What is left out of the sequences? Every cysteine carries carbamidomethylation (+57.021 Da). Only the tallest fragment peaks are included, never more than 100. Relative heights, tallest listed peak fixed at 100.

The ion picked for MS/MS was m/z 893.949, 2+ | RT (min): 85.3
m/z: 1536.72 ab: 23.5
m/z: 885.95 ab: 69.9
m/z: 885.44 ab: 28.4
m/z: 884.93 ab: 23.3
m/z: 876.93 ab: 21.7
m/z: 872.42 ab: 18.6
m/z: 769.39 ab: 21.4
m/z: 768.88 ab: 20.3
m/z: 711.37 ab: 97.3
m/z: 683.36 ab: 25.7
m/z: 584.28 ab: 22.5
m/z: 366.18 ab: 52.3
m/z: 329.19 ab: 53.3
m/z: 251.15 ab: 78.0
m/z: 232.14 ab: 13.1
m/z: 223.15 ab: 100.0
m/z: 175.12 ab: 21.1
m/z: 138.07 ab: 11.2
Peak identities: {"y(1)+": 175.12, "y(2)+": 232.14, "y(3)+": 329.19, "y(14)++": 711.37, "y(15)++": 768.88, "b(2)+": 251.15, "b(3)+": 366.18, "b(5)+": 584.28, "a(2)+": 223.15, "parent-NH3++": 885.44, "y(15)++ isotope": 769.39}
Interpretation: HIDFALSSPYGGGRPGR
Match confidence: fairly high
Modified residues: none
Theoretical neutral mass: 1785.8911 Da
Explained intensity: 72%
Precursor neutral mass: 1785.883 Da

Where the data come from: Shipboard incubation experiments with natural coastal Antarctic phytoplankton communities tested whether zinc, iron and vitamin B12 limit growth. Seawater was amended with iron, zinc, B12, combinations, or the iron chelator desferrioxamine B, and the biomass was analysed by metaproteomics to detect zinc and iron stress proteins. Peptides were generated by digestion with trypsin. The instrument used was Orbitrap Fusion.